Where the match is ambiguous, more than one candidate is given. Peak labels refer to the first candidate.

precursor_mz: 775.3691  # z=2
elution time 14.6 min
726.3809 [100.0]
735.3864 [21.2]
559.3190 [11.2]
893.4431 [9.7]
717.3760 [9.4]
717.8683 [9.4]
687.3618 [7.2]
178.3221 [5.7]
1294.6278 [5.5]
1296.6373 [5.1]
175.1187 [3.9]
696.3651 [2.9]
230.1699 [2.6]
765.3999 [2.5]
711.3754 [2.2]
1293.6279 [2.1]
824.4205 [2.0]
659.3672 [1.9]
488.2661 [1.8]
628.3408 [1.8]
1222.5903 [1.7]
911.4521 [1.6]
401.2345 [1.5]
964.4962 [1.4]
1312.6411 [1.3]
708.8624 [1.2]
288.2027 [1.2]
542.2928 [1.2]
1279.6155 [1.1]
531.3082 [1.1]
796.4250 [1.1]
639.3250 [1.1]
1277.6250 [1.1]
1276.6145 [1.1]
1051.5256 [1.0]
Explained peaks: 175.12 is y1+, 288.20 is y2+, 559.32 is y5+, 401.23 is b2+, 488.27 is b3+, 687.36 is b5+, 824.42 is b6+, 542.29 is y5-NH3+, 628.34 is y6-H3PO4+, 765.40 is y7-H3PO4+, 964.50 is y9-H3PO4+, 1051.53 is y10-H3PO4+, 893.44 is b7-H3PO4+, 639.33 is b11-H3PO4++, 659.37 is a5+, 796.43 is a6+, 726.38 is parent-H3PO4++, 230.17 is whole tag
Best candidate: [+229.1629]-GNSAQHS[+79.9663]PSSLR, probability 95%
Modified residues: a TMT 6/10/11-plex tag on the N-terminus and phosphorylation on S7; Elemental formula: C57[13C]4H102N20[15N]O24P; Calculated monoisotopic mass: 1548.7249 Da; Precursor mass error: -0.8 ppm; Share of listed intensity explained: 67%; Backbone bonds with an ion: 7 of 11; Observed mass: 1548.724 Da

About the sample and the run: The sample was prepared from Mus musculus. Sample details: strain: C57BL/6J; material: quadriceps muscle; extract: TiO2 phosphopeptide enrichment (acetyl-lysine flow-through); sex: female; mixed groups: young, aged, aged + Corylin, pooled reference. The digesting enzyme was trypsin. The mass spectrometer used for acquisition was Orbitrap Fusion Lumos.